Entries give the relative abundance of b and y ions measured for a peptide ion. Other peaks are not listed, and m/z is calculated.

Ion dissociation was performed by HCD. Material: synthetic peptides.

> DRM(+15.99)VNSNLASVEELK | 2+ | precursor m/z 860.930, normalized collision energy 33
> 147.113: 100 "y(1)"
> 260.197: 95 "y(2)"
> 272.135: 10 "b(2)"
> 389.239: 32 "y(3)"
> 473.724: 34 "b(8)++"
> 509.243: 21 "b(9)++"
> 518.239: 12 "b(4)"
> 518.282: 42 "y(4)"
> 552.759: 15 "b(10)++"
> 602.293: 31 "b(11)++"
> 617.350: 10 "y(5)"
> 632.282: 7 "b(5)"
> 704.383: 26 "y(6)"
> 719.314: 10 "b(6)"
> 775.420: 24 "y(7)"
> 803.417: 20 "y(14)++"
> 833.357: 24 "b(7)"
> 946.441: 18 "b(8)"
> 1017.478: 37 "b(9)"
> 1104.510: 26 "b(10)"
> 1203.579: 15 "b(11)"
> 1332.621: 20 "b(12)"
> 1461.664: 34 "b(13)"

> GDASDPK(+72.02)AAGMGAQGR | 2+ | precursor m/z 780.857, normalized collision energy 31
> 173.056: 12 "b(2)"
> 175.119: 36 "y(1)"
> 232.140: 7 "y(2)"
> 244.093: 27 "b(3)"
> 331.125: 9 "b(4)"
> 360.199: 13 "y(3)"
> 431.236: 5 "y(4)"
> 446.152: 9 "b(5)"
> 488.258: 31 "y(5)"
> 509.759: 7 "y(10)++"
> 537.232: 1 "b(11)++"
> 558.285: 100 "y(11)++"
> 601.261: 1 "b(13)++"
> 619.298: 10 "y(6)"
> 676.320: 63 "y(7)"
> 743.321: 7 "b(7)"
> 747.357: 46 "y(8)"
> 814.358: 10 "b(8)"
> 818.394: 72 "y(9)"
> 885.395: 6 "b(9)"
> 1018.510: 19 "y(10)"
> 1073.457: 1 "b(11)"
> 1115.563: 73 "y(11)"
> 1130.478: 1 "b(12)"
> 1230.590: 8 "y(12)"
> 1317.622: 3 "y(13)"
> 1388.659: 4 "y(14)"

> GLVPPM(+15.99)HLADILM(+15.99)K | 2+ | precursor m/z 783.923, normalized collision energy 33
> 147.113: 28 "y(1)"
> 171.113: 38 "b(2)"
> 270.181: 17 "b(3)"
> 294.148: 40 "y(2)"
> 367.234: 5 "b(4)"
> 407.232: 10 "y(3)"
> 520.316: 14 "y(4)"
> 600.809: 12 "y(10)++"
> 649.336: 100 "y(11)++"
> 706.380: 7 "y(6)"
> 819.464: 4 "y(7)"
> 956.523: 8 "y(8)"
> 1047.529: 4 "b(10)"
> 1103.559: 4 "y(9)"
> 1160.613: 4 "b(11)"
> 1200.612: 16 "y(10)"
> 1297.664: 27 "y(11)"

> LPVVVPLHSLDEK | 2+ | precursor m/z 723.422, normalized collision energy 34
> 147.113: 4 "y(1)"
> 211.144: 27 "b(2)"
> 276.155: 8 "y(2)"
> 310.213: 25 "b(3)"
> 391.182: 2 "y(3)"
> 409.281: 24 "b(4)"
> 469.751: 6 "y(8)++"
> 504.266: 3 "y(4)"
> 508.349: 7 "b(5)"
> 519.285: 2 "y(9)++"
> 568.819: 1 "y(10)++"
> 591.298: 11 "y(5)"
> 618.353: 1 "y(11)++"
> 666.880: 9 "y(12)++"
> 728.357: 13 "y(6)"
> 841.441: 4 "y(7)"
> 855.545: 1 "b(8)"
> 938.494: 100 "y(8)"
> 942.577: 1 "b(9)"
> 1037.563: 31 "y(9)"
> 1136.631: 25 "y(10)"
> 1170.688: 2 "b(11)"
> 1235.699: 15 "y(11)"
> 1332.752: 3 "y(12)"

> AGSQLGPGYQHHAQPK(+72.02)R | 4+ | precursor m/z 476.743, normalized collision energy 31
> 129.066: 46 "b(2)"
> 175.119: 14 "y(1)"
> 216.098: 46 "b(3)"
> 336.195: 2 "y(5)++"
> 344.156: 19 "b(4)"
> 375.235: 2 "y(2)"
> 404.725: 18 "y(6)++"
> 412.879: 3 "y(9)+++"
> 431.886: 3 "y(10)+++"
> 457.241: 5 "b(5)"
> 464.237: 88 "y(11)+++"
> 472.288: 49 "y(3)"
> 473.254: 23 "y(7)++"
> 478.229: 7 "b(14)+++"
> 483.244: 59 "y(12)+++"
> 514.262: 7 "b(6)"
> 520.939: 18 "y(13)+++"
> 537.284: 10 "y(8)++"
> 577.285: 5 "b(16)+++"
> 600.346: 12 "y(4)"
> 611.643: 4 "y(16)+++"
> 617.292: 1 "b(12)++"
> 618.815: 17 "y(9)++"
> 647.326: 82 "y(10)++"
> 668.336: 1 "b(8)"
> 671.383: 33 "y(5)"
> 695.852: 97 "y(11)++"
> 716.839: 1 "b(14)++"
> 724.363: 100 "y(12)++"
> 780.905: 41 "y(13)++"
> 808.442: 18 "y(6)"
> 945.501: 6 "y(7)"
> 1073.560: 2 "y(8)"
> 1293.645: 2 "y(10)"

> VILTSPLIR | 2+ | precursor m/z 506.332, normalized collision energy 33
> 175.119: 20 "y(1)"
> 213.160: 35 "b(2)"
> 249.674: 3 "y(4)++"
> 288.203: 6 "y(2)"
> 326.244: 3 "b(3)"
> 498.340: 13 "y(4)"
> 585.372: 21 "y(5)"
> 686.420: 48 "y(6)"
> 799.504: 100 "y(7)"
> 912.588: 6 "y(8)"

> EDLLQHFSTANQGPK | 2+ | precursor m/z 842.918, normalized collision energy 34
> 147.113: 14 "y(1)"
> 244.166: 26 "y(2)"
> 245.077: 52 "b(2)"
> 301.187: 39 "y(3)"
> 358.161: 74 "b(3)"
> 429.246: 12 "y(4)"
> 471.245: 14 "b(4)"
> 543.289: 22 "y(5)"
> 543.770: 26 "y(10)++"
> 599.304: 22 "b(5)"
> 607.799: 6 "y(11)++"
> 614.326: 15 "y(6)"
> 664.341: 7 "y(12)++"
> 715.373: 14 "y(7)"
> 720.883: 14 "y(13)++"
> 736.362: 19 "b(6)"
> 778.397: 4 "y(14)++"
> 802.405: 78 "y(8)"
> 883.431: 12 "b(7)"
> 949.474: 100 "y(9)"
> 970.463: 7 "b(8)"
> 1086.533: 88 "y(10)"
> 1142.548: 4 "b(10)"
> 1214.591: 20 "y(11)"
> 1256.591: 6 "b(11)"
> 1327.675: 8 "y(12)"
> 1384.649: 7 "b(12)"
> 1441.671: 7 "b(13)"